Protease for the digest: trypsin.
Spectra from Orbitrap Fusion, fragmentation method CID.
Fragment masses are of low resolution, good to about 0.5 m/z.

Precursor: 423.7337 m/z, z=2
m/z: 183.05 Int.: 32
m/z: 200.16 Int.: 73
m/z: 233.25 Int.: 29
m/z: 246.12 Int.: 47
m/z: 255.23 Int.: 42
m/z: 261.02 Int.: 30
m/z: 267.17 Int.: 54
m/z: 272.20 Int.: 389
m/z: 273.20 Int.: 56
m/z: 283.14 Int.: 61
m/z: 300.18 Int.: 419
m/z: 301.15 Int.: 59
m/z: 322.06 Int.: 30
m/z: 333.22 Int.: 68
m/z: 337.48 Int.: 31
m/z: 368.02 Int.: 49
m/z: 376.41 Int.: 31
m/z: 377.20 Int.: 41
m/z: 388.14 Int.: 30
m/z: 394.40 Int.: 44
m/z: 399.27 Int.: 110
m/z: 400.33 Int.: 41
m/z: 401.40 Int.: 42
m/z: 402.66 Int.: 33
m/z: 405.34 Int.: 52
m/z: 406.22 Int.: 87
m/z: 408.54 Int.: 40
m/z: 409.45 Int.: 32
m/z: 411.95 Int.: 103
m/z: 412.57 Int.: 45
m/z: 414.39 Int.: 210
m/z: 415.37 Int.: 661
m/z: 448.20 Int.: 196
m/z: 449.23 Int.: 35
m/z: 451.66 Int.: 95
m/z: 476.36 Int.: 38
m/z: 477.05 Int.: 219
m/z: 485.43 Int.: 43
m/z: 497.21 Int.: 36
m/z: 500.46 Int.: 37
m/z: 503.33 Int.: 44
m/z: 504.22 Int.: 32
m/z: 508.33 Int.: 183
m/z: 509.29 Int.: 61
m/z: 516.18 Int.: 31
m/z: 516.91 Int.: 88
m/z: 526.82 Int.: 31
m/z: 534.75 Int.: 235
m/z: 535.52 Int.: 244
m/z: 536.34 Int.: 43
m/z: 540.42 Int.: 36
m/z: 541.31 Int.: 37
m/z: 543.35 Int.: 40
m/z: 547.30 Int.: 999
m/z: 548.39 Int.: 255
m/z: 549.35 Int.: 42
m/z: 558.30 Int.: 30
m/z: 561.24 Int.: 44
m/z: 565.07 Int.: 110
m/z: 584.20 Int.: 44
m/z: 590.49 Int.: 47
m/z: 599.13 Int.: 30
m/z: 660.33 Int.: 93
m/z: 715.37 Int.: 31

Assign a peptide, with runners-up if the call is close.
WLVDSAR
Probability correct: 0.98
Also possible: none

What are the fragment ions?
246.12 → y2
272.20 → a2
300.18 → b2
333.22 → y3
399.27 → b3
400.33 → b3 isotope
448.20 → y4
449.23 → y4 isotope
547.30 → y5
548.39 → y5 isotope
660.33 → y6

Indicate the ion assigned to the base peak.
m/z 547.30 is assigned as y5, that is, the last 5 residues (VDSAR), charge 1+.